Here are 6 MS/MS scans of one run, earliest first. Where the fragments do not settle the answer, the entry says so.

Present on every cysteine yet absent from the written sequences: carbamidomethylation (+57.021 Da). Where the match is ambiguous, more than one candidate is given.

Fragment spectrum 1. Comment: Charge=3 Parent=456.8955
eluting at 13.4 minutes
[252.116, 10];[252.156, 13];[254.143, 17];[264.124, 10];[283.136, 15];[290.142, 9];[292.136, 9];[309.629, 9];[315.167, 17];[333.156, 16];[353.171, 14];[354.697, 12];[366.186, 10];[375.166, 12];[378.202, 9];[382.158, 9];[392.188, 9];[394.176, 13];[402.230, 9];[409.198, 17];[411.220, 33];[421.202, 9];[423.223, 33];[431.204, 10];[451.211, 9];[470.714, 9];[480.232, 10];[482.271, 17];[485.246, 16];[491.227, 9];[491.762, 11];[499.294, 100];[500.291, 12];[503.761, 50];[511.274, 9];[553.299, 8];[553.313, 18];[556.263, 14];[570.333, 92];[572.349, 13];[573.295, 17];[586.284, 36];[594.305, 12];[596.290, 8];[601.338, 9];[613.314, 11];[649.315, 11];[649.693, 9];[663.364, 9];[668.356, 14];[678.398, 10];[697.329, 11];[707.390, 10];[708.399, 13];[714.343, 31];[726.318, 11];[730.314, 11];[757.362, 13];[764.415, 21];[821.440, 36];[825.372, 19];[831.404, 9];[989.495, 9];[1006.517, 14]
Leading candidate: AGSFGGAGGHAPGVAR
Conf.: 90%
Competing matches: none found
Peak identities:
333.156,int. FGGA
411.220,y9 2+
451.211,p-NH3 3+
482.271,y5-NH3
499.294,y5
503.761,y12 2+
553.313,y6-NH3
570.333,y6
649.315,y15 2+
707.390,y7
764.415,y8
821.440,y9
989.495,y12-NH3
1006.517,y12

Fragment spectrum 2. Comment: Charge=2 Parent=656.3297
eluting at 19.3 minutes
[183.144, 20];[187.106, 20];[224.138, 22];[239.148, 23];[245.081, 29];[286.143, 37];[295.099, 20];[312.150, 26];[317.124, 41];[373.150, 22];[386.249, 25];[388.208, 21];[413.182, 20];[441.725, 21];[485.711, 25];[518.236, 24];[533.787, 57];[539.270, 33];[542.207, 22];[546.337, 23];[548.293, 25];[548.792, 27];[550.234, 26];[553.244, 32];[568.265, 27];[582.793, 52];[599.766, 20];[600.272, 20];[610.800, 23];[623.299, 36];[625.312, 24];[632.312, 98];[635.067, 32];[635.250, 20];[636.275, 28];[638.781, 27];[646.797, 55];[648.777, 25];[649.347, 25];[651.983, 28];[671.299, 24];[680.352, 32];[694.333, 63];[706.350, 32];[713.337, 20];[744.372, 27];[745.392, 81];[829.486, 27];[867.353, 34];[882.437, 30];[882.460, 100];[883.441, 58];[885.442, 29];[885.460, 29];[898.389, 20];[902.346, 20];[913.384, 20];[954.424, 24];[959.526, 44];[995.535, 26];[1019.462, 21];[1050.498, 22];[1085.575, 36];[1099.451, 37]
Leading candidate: MNALHLGSQANR
Conf.: 80%
Competing matches: none of these (20%)
Peak identities:
317.124,b3
413.182,b4-NH3
441.725,y8 2+
533.787,y10 2+
550.234,b5-NH3
632.312,y6
680.352,b6
745.392,y7
882.460,y8
995.535,y9

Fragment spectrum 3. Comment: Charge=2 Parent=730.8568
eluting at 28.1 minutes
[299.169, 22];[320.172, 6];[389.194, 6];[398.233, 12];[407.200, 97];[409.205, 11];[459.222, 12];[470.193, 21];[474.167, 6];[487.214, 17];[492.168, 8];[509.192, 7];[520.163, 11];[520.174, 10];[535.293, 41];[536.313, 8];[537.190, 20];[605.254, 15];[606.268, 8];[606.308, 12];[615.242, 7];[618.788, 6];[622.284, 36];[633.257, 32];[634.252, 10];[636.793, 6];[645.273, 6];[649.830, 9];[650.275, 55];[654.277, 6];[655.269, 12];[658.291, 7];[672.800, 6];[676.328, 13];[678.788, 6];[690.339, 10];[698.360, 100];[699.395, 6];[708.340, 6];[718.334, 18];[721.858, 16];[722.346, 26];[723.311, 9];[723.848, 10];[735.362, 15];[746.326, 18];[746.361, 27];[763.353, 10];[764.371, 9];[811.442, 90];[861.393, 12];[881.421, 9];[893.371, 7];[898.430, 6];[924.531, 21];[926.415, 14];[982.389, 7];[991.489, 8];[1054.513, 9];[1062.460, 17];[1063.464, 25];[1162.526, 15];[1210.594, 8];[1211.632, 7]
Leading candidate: YSGDNIIYKPPGH
Conf.: 90%
Competing matches: none found
Peak identities:
407.200,y4
509.192,a5
520.163,b5-NH3
535.293,y5
537.190,b5
633.257,b6-NH3
650.275,b6
698.360,y6
721.858,p-H2O 2+
722.346,p-NH3 2+
735.362,a7
746.326,b7-NH3
763.353,b7
811.442,y7
898.430,a8
924.531,y8
926.415,b8
1054.513,b9
1210.594,y11

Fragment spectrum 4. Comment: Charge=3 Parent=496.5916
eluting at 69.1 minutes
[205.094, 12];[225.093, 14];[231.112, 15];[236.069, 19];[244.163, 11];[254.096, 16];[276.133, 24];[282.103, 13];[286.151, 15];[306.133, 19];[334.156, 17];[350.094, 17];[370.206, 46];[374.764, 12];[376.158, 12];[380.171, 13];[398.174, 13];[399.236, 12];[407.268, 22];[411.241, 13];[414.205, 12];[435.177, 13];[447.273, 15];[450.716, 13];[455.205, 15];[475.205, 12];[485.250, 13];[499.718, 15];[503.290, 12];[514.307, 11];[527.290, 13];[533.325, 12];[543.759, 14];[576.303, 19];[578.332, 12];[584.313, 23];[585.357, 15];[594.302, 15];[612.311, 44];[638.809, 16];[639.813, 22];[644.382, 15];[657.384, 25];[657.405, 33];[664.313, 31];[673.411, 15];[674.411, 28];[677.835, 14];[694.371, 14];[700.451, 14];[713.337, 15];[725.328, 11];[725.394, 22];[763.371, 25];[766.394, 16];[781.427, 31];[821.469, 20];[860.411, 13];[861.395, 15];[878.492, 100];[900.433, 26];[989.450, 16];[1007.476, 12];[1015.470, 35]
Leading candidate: VLFLDHVMYTIH
Conf.: 55%
Competing matches: none of these (45%)
Peak identities:
370.206,y3
450.716,y7 2+
664.313,y5
725.394,b6
763.371,y6
900.433,y7
1015.470,y8

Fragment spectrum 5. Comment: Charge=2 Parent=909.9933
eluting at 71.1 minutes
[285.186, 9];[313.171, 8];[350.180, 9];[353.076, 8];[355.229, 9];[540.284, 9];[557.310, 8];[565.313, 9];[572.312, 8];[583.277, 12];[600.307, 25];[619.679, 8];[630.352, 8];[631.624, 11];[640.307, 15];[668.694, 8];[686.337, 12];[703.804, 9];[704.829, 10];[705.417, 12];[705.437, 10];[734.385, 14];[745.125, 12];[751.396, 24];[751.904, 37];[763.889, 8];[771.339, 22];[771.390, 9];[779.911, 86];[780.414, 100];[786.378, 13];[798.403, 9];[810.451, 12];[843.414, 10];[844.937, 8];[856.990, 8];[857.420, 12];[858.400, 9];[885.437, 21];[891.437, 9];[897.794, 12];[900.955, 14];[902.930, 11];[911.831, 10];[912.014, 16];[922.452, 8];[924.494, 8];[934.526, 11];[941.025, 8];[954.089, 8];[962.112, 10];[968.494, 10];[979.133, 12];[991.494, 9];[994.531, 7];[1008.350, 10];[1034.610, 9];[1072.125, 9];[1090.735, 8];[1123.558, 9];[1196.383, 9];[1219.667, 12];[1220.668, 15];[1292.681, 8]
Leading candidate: FLGPNAGEVTQGFALGIK
Conf.: 90%
Competing matches: none found
Peak identities:
355.229,int. ALGI
572.312,a6
583.277,b6-NH3
600.307,b6
640.307,b7-NH3
705.437,y7
751.396,y15 2+
751.904,y15 2+ isotope
771.390,y16-NH3 2+
779.911,y16 2+
780.414,y16 2+ isotope
786.378,b8
885.437,b9
934.526,y9
968.494,b10-H2O
1219.667,y12
1220.668,y12 isotope

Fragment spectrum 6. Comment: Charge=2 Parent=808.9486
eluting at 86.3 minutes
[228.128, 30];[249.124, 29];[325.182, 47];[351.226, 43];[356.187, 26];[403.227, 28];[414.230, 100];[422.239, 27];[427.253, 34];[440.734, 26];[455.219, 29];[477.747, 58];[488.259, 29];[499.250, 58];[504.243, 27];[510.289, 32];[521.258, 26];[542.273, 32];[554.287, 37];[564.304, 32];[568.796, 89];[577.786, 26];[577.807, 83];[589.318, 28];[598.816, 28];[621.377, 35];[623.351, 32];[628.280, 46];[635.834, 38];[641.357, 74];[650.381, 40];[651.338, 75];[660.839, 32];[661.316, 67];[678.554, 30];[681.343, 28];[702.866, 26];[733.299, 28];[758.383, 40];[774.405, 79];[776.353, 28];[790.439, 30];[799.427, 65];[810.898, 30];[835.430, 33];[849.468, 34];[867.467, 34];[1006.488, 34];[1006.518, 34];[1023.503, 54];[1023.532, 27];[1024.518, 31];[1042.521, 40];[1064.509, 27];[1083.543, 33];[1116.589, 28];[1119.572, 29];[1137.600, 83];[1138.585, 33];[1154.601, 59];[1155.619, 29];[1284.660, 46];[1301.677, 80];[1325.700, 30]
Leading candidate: TLAQLNPESSLFIIA
Conf.: 80%
Competing matches: none of these (20%)
Peak identities:
414.230,b4
510.289,b5-NH3
623.351,b6-H2O
641.357,b6
661.316,int. PESSLF
867.467,b8
1023.503,b10-H2O
1137.600,b11-NH3
1154.601,b11
1284.660,b12-NH3
1301.677,b12

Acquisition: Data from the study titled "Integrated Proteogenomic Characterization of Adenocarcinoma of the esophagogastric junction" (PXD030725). The analysed material came from Homo sapiens. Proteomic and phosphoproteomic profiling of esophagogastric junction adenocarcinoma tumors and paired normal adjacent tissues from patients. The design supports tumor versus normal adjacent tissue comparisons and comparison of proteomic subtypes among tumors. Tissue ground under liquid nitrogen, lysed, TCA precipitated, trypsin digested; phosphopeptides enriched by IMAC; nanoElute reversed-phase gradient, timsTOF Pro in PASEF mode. Sample details: material: esophagogastric junction tissue. Proteins were cut into peptides with trypsin.